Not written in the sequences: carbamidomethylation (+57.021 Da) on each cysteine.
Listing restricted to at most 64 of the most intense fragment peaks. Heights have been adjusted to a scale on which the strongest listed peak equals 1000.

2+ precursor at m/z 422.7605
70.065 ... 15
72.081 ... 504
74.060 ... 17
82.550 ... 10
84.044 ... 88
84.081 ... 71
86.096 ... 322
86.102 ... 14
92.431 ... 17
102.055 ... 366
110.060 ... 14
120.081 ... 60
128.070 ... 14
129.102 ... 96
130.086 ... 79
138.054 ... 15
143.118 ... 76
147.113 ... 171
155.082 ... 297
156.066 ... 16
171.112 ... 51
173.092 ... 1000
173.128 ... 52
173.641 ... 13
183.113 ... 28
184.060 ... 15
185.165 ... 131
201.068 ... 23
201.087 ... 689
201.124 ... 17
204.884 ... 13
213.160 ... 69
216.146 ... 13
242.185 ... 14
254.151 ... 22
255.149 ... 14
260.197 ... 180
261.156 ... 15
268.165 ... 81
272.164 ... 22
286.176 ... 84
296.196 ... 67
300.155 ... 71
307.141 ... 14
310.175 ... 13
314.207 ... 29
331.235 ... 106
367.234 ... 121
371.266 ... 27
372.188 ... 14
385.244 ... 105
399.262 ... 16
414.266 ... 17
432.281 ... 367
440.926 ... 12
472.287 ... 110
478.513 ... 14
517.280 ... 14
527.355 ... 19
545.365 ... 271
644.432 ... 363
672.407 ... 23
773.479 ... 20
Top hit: AEVITALK
Match probability: 99%
Modified residues: none | Formula: C38H69N9O12 | Calculated monoisotopic mass: 843.5066 Da | Error: -0.1 ppm | Bonds covered: 7 of 7 | Protein: Chemotaxis protein CheY1 (cheY1, P71403) | Position in protein: 89-96 | Order not fixed by the main ion series: none
Annotated peaks:
a2: 173.09
b2: 201.09
immonium V: 72.08
y4: 432.28
immonium E: 102.06
y6: 644.43
immonium L/I: 86.10
y5: 545.37
y2: 260.20
y1: 147.11
int. VI-CO: 185.17
y3: 331.24
int. VITA: 385.24
y1-H2O: 129.10
immonium E-H2O: 84.04
int. ITA: 286.18
int. ITA-H2O: 268.17
y1-NH3: 130.09
b3: 300.16
immonium K-NH3: 84.08
int. VI: 213.16
y3-NH3: 314.21
a3: 272.16
y7: 773.48
y5-H2O: 527.36
immonium T: 74.06
int. ITAL: 399.26
y2-H2O: 242.19

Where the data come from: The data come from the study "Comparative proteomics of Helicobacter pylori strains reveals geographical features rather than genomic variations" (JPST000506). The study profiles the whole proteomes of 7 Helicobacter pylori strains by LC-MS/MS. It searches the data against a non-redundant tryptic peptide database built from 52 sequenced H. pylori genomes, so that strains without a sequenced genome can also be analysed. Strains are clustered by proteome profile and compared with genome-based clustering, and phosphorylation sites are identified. The sample was digested using trypsin.